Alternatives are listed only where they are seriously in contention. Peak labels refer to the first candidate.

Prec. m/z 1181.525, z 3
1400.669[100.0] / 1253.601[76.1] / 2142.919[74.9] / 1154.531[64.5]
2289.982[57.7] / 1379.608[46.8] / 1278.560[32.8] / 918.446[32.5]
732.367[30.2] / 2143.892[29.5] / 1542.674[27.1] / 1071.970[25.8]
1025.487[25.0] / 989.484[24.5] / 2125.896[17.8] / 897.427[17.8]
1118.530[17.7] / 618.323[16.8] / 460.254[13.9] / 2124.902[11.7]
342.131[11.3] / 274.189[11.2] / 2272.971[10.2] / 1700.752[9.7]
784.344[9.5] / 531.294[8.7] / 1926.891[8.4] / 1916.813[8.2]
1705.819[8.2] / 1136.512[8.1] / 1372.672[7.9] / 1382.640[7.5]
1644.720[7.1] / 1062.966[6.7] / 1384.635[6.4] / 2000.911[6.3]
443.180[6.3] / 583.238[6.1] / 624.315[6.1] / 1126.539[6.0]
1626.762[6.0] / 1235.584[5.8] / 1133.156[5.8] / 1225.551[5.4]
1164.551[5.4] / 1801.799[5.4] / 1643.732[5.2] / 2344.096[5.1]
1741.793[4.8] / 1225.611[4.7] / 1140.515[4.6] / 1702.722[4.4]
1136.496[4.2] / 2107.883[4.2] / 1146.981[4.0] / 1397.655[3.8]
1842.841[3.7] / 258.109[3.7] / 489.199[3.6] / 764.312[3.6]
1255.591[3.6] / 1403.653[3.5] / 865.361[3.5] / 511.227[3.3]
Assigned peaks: 274.189 [y2], 460.254 [y4], 531.294 [y5], 618.323 [y6], 732.367 [y7], 918.446 [y8], 989.484 [y9], 1118.530 [y10], 1278.560 [y11], 1379.608 [y12], 1542.674 [y13], 1643.732 [y14], 1700.752 [y15], 1801.799 [y16], 1916.813 [y17], 2142.919 [y19], 1071.970 [y19²⁺], 2289.982 [y20], 511.227 [b5], 624.315 [b6], 784.344 [b7], 897.427 [b8], 1025.487 [b9], 1154.531 [b10], 1253.601 [b11], 1400.669 [b12], 1626.762 [b14], 1741.793 [b15], 1842.841 [b16], 2000.911 [b18], 2124.902 [y19-H2O], 2125.896 [y19-NH3], 2272.971 [y20-NH3], 1136.496 [y20-H2O²⁺], 1136.512 [b10-H2O], 1235.584 [b11-H2O], 1126.539 [a10], 1225.611 [a11], 1372.672 [a12], 258.109 [int(QE)], 342.131 [int(PED)], 443.180 [int(PEDT)], 489.199 [int(FPED)]
Likeliest peptide: GTQHSLC(cam)IQEVFPEDTGTYTC(cam)EAWNSAGEVR 0.99
Modifications: carbamidomethylation on C7 and carbamidomethylation on C21; Explained intensity: 86%; Backbone bonds with an ion: 23 of 30; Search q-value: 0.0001; Species: Homo sapiens; Measured neutral mass: 3541.553 Da; Residues whose order the peaks leave open: G1-S5, P13-E14, G28-E29, V30-R31

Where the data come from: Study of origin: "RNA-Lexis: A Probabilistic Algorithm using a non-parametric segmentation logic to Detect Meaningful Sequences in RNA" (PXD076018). The sample was prepared from Homo sapiens. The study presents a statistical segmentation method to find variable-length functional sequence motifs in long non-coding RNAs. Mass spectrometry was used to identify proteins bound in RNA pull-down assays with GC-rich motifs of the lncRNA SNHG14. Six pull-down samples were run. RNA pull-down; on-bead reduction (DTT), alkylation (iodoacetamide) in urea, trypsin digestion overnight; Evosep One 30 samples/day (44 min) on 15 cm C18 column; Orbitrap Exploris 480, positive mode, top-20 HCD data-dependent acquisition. Proteins were subjected to digestion with trypsin. The instrument used was Orbitrap Exploris 480. Fragments with a clear isotope pattern were recalculated as singly charged ions.